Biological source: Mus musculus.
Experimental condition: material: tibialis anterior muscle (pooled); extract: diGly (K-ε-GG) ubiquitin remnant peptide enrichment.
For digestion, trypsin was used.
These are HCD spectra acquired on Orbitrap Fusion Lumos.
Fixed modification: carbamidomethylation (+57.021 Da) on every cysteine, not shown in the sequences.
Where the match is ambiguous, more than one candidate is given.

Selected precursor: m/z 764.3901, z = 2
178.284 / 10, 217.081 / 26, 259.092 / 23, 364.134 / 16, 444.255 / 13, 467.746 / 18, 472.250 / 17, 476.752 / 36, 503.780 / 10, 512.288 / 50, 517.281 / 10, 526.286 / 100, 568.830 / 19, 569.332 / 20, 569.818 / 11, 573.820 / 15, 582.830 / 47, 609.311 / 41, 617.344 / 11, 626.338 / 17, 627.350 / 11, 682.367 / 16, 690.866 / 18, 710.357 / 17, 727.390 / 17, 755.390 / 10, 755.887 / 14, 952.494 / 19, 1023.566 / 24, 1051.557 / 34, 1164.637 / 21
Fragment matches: {"y3": 364.134, "b4": 472.250, "b5": 609.311, "b6": 710.357, "b7": 952.494, "b7(2+)": 476.752, "b8": 1051.557, "b8(2+)": 526.286, "b9": 1164.637, "b9(2+)": 582.830, "b10(2+)": 626.338, "b11(2+)": 690.866, "y2-H2O": 259.092, "b7-H2O(2+)": 467.746, "b8-H2O(2+)": 517.281, "b9-H2O(2+)": 573.820, "b10-H2O(2+)": 617.344, "a4": 444.255, "a6": 682.367, "a8": 1023.566, "precursor-H2O(2+)": 755.390, "precursor-NH3(2+)": 755.887, "int. SE": 217.081}
Proposed sequence: SREVHTK(+114.04)VISEE
Estimated confidence: high
PTMs: a diglycine remnant of ubiquitin on K7; Formula: C63H106N20O24; Theoretical neutral mass: 1526.7689 Da; Intensity explained: 79%; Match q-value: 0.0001; Measured neutral mass: 1526.766 Da; Residues the ladder does not order: S1-V4